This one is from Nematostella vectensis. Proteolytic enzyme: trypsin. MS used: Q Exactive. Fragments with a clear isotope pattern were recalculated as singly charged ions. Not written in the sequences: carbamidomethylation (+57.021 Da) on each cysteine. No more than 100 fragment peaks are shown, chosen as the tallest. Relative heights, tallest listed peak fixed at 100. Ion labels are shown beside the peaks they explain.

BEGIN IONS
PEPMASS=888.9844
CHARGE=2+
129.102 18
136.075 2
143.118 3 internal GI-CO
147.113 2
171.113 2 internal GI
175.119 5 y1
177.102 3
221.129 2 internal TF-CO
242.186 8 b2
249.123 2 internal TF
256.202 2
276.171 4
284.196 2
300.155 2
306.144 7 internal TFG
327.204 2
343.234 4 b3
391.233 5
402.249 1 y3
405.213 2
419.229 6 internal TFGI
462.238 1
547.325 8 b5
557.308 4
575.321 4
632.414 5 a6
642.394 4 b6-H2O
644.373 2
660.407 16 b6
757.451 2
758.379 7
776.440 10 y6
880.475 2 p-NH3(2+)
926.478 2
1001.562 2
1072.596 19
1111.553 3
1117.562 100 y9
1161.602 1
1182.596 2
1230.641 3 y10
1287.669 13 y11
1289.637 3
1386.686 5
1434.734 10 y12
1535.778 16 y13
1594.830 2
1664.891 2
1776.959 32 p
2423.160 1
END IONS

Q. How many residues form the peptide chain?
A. It has 15 residues.

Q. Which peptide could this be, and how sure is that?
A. LKTFGIPEDNFIQVR
Confidence: almost certain, 99%